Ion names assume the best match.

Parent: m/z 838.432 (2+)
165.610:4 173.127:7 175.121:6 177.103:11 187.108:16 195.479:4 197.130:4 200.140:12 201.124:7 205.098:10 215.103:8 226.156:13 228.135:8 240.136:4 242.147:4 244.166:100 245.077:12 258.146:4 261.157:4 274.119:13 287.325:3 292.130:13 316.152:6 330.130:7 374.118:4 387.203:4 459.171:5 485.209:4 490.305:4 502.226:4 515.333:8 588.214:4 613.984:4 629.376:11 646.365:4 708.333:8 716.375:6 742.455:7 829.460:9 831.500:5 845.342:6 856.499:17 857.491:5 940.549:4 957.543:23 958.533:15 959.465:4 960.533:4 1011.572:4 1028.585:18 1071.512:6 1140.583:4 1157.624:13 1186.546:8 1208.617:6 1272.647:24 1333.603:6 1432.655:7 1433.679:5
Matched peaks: 244.166 = y_2+, 187.108 = a_2+, 226.156 = y_2-H2O+, 708.333 = b_12-NH3++, 215.103 = b_2+, 1186.546 = b_10+, 330.130 = b_3+, 845.342 = b_7+, 1071.512 = b_9+, 1333.603 = b_11+, 459.171 = b_4+, 831.500 = y_7+, 490.305 = y_4+, 960.533 = y_8+, 374.118 = int DEE, 588.214 = b_5+
Best match: DVDEEKELLDFVPK, 90%
Modifications: none | Formula: C75H118N16O27 | Theoretical neutral mass: 1674.8352 Da | Explained intensity: 37% | Cleavages seen: 10 of 13 | Neutral mass: 1674.849 Da | Residues whose order the peaks leave open: D1-V2, P13-K14

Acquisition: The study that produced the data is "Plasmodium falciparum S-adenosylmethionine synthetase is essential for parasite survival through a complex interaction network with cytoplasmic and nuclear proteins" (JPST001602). Experimental condition: organism: Plasmodium falciparum; strain: NF54; extract: streptavidin pull-down of biotinylated proteins; method: nanoLC-MS/MS Orbitrap Exploris 480 DDA positive mode. Protease used: trypsin. The fragmentation method was HCD.